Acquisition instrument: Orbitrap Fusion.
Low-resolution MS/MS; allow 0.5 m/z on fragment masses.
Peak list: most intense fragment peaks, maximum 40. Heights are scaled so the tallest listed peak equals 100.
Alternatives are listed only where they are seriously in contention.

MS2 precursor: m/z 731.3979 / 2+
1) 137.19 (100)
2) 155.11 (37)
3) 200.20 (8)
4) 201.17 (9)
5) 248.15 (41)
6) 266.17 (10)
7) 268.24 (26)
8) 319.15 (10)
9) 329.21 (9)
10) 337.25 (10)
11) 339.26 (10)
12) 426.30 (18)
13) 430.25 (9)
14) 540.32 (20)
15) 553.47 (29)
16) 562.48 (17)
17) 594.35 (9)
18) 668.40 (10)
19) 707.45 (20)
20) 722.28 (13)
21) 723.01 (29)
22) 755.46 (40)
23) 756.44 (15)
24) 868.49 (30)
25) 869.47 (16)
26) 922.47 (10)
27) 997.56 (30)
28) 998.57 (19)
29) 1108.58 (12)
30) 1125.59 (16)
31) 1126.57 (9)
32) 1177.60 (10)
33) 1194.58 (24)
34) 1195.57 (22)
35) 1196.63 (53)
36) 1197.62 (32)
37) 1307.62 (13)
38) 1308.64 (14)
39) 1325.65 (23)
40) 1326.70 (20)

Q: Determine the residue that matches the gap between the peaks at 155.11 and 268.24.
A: The distance between the peaks is 113.13, which fits the residue mass of leucine or isoleucine (L/I), 113.08.

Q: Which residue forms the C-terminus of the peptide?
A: It is lysine (K).

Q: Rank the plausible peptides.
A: K[Label:13C(6)15N(2)]EAQELSQNSAIK[Label:13C(6)15N(2)], probability 99%

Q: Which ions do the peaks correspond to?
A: 155.11 = y1 +K[Label:13C(6)15N(2)]; 268.24 = y2 +I; 339.26 = y3 +A; 426.30 = y4 +S; 540.32 = y5 +N; 668.40 = y6 +Q; 755.46 = y7 +S; 868.49 = y8 +L; 997.56 = y9 +E; 1125.59 = y10 +Q; 1196.63 = y11 +A; 1325.65 = y12 +E; 266.17 = b2 +K[Label:13C(6)15N(2)]E; 337.25 = b3 +A; 594.35 = b5 +QE; 707.45 = b6 +L; 922.47 = b8 +SQ; 562.48 = b10++ +NS; 1194.58 = b11 +A; 1307.62 = b12 +I; 137.19 = y1-H2O; 1108.58 = y10-NH3; 1308.64 = y12-NH3; 248.15 = b2-H2O; 319.15 = b3-H2O; 1177.60 = b11-NH3; 722.28 = precursor-H2O++; 756.44 = y7 M+1; 869.47 = y8 M+1; 998.57 = y9 M+1; 1126.57 = y10 M+1; 1195.57 = b11 M+1; 1197.62 = y11 M+1; 1326.70 = y12 M+1

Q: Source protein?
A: Nucleolar RNA helicase 2 (DDX21, Q9NR30), residues 449 to 461.

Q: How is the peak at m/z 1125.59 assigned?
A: The m/z 1125.59 peak is y10, meaning the last 10 residues (QELSQNSAIK), charge 1+.

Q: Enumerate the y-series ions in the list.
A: y1, y2, y3, y4, y5, y6, y7, y8, y9, y10, y11 and y12.

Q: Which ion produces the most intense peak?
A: The peak at m/z 137.19 is the ion y1-H2O, which here means the last residue (K), charge 1+ after loss of water.